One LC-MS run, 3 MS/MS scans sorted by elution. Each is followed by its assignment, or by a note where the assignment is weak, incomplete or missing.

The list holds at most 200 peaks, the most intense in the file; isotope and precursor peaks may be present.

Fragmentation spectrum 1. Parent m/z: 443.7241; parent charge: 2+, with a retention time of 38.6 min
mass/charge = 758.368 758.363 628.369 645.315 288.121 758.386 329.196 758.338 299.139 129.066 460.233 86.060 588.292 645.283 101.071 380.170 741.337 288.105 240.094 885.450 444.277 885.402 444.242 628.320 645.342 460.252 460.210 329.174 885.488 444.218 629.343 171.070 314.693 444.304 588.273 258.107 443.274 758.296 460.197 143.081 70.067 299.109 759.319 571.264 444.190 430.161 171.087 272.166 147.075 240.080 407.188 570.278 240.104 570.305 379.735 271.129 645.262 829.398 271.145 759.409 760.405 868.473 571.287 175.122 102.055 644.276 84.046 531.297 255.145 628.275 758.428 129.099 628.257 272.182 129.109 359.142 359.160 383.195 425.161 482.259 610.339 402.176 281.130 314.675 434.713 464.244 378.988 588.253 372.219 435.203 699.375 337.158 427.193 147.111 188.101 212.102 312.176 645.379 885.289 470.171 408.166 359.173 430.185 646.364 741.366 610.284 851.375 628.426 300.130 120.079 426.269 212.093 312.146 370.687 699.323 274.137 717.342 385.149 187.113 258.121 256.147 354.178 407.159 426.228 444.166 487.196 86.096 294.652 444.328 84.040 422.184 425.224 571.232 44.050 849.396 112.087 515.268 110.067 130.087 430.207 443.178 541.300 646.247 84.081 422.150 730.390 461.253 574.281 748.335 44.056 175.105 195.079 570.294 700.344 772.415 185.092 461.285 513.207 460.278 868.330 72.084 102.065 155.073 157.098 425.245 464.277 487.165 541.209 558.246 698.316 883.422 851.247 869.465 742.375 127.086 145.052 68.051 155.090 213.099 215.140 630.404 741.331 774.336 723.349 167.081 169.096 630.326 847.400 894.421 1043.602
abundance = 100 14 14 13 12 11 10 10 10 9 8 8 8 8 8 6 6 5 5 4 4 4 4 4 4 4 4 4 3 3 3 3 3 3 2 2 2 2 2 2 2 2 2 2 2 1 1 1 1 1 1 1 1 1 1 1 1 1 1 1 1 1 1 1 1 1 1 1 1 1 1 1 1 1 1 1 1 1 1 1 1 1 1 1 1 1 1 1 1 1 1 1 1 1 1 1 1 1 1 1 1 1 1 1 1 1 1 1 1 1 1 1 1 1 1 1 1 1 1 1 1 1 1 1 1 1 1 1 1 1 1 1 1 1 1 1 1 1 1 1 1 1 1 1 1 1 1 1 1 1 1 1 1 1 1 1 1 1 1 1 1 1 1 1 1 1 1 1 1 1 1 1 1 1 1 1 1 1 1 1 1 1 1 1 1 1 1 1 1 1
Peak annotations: 175.122 (y1) | 312.176 (y2) | 588.292 (y4) | 294.652 (y4^2+) | 645.315 (y5) | 758.386 (y6) | 570.278 (y4-18) | 571.264 (y4-17) | 628.275 (y5-17) | 741.366 (y6-17) | 370.687 (y6-18^2+) | 558.246 (b5-17) | 101.071 (a1) | 434.713 (precursor-18^2+) | 435.203 (precursor-17^2+) | 84.046 (imm. E-18) | 86.096 (imm. L/I) | 102.055 (imm. E) | 112.087 (imm. R-17) | 120.079 (imm. F) | 742.375 (y6-17 13C)
Interpretation: QLGFEHR, probability 0.85
Mods: none | Precursor mass error: -13.6 ppm

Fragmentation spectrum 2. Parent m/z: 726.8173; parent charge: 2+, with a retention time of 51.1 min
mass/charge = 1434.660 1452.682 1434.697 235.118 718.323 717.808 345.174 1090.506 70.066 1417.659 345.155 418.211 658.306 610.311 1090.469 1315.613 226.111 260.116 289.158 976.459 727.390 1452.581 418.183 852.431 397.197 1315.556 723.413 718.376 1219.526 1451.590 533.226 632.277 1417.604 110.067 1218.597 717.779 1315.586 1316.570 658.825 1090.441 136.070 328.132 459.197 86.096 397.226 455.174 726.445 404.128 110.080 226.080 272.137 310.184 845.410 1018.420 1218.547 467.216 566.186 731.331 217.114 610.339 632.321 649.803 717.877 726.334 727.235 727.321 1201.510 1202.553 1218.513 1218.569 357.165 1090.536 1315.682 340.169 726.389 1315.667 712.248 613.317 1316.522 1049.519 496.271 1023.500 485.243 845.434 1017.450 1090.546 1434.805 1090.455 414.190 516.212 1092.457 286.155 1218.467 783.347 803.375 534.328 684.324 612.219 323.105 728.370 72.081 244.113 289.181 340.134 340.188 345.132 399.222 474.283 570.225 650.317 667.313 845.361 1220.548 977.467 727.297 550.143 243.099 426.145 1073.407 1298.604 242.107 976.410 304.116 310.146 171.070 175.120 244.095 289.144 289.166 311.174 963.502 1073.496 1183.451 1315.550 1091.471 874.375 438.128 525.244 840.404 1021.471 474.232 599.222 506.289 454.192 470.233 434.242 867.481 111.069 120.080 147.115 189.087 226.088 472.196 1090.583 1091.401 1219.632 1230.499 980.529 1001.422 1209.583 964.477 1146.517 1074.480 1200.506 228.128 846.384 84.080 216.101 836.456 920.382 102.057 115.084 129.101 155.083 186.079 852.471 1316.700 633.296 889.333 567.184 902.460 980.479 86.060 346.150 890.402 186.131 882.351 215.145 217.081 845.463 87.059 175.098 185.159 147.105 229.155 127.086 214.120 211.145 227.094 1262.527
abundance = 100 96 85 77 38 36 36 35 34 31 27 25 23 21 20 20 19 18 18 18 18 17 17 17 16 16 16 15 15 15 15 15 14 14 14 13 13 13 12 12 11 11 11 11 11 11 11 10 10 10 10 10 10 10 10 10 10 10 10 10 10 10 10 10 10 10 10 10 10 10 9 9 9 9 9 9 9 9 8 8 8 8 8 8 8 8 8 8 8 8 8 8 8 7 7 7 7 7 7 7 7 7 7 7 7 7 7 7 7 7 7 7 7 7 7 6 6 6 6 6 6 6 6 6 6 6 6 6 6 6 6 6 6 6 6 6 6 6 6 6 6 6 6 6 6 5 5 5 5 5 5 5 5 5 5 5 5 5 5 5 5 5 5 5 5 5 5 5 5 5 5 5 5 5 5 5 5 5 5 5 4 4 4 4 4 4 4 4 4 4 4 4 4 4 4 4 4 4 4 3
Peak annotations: 175.120 (y1) | 289.158 (y2) | 418.211 (y3) | 533.226 (y4) | 632.321 (y5) | 845.410 (y7) | 976.459 (y8) | 1090.506 (y9) | 1218.547 (y10) | 1315.613 (y11) | 658.306 (y11^2+) | 235.118 (b2) | 272.137 (y2-17) | 516.212 (y4-17) | 414.190 (y7-18^2+) | 1073.496 (y9-17) | 1200.506 (y10-18) | 1201.510 (y10-17) | 1298.604 (y11-17) | 649.803 (y11-17^2+) | 217.114 (b2-18) | 345.174 (b3-18) | 346.150 (b3-17) | 459.197 (b4-18) | 803.375 (b7-18) | 902.460 (b8-18) | 1017.450 (b9-18) | 1018.420 (b9-17) | 1146.517 (b10-18) | 110.067 (a1) | 717.808 (precursor-18^2+) | 718.323 (precursor-17^2+) | 1452.682 (precursor) | 345.155 (int MNV) | 70.066 (imm. P) | 72.081 (imm. V) | 102.057 (imm. E) | 977.467 (y8 13C)
Interpretation: HPQNMNVVDENR, probability 0.98
Mods: none | Precursor mass error: -25.8 ppm | Protein's organism: Limosilactobacillus reuteri

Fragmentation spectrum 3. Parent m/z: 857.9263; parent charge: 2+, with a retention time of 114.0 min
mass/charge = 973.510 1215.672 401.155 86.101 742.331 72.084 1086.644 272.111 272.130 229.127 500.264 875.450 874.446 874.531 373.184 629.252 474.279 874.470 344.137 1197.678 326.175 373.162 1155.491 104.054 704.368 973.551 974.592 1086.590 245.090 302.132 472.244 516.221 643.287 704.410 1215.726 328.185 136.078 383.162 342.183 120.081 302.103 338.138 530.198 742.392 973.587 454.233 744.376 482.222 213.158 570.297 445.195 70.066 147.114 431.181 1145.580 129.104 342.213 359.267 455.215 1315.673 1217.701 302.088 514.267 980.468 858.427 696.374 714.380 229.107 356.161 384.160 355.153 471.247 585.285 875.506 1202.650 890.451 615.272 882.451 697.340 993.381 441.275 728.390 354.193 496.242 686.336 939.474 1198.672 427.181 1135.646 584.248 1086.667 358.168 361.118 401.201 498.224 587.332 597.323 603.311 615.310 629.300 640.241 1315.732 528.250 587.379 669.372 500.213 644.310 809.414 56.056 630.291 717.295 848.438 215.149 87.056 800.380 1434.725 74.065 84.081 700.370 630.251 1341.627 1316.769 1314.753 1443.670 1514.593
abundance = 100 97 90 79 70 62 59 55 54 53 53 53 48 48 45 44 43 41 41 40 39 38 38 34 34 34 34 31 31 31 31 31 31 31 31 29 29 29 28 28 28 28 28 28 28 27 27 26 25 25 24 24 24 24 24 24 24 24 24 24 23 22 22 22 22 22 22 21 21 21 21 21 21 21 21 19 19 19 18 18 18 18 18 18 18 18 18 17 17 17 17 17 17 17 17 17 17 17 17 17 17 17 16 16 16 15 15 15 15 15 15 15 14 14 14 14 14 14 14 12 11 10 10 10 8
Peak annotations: no assignments
Interpretation: no peptide assigned

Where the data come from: The study characterizes membrane vesicles shed by Lactobacillus species and compares the protein content of purified vesicles with that of the producing cell pellets. Vesicles and pellets were harvested at 60 h from anaerobic MRS cultures in biological triplicate and analysed by shotgun proteomics. The sample: organism: Lactobacillus reuteri; strain: ATCC 23272; material: cell pellet; time: 60 h growth; medium: MRS broth, anaerobic. Peptides were produced with trypsin as the protease. Source instrument: TripleTOF 5600.